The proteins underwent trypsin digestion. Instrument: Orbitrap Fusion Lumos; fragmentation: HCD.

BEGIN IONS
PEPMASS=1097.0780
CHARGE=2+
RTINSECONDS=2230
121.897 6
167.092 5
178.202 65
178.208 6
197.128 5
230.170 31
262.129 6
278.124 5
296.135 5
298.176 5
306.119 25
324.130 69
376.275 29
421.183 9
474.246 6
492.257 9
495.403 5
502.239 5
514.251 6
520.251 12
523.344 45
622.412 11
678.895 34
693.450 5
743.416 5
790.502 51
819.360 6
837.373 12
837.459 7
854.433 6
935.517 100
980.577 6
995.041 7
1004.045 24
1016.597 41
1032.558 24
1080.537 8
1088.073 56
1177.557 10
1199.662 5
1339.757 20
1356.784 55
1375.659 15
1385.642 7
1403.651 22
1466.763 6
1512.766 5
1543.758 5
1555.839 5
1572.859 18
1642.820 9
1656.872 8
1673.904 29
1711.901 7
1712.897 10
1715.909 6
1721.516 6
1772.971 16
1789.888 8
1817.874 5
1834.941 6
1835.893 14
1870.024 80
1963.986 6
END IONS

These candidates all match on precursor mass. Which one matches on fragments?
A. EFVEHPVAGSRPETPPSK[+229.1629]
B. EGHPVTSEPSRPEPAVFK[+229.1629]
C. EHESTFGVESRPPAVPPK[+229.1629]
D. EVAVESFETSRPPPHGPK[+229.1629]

B
Ion matches (b and y): 3 for A, 24 for B, 3 for C and 3 for D.

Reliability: high, 99%
Peak labels:
PV internal 197.128
intact tag 230.170
a3 296.135
PVT internal 298.176
b3-18 306.119
b3 324.130
y1 376.275
b4 421.183
a5 492.257
b5-18 502.239
PVTSE internal 514.251
b5 520.251
y2 523.344
y3 622.412
y10^2 678.895
y4 693.450
y11^2 743.416
y5 790.502
b8-18 819.360
b8 837.373
y13^2 837.459
y15^2 935.517
y16-18^2 995.041
y16^2 1004.045
y7 1016.597
y17^2 1032.558
precursor-18^2 1088.073
b11 1177.557
y10-17 1339.757
y10 1356.784
a13 1375.659
b13-18 1385.642
b13 1403.651
y12-17 1555.839
y12 1572.859
y13-17 1656.872
y13 1673.904
y14 1772.971
a17 1789.888
b17 1817.874
y15 1870.024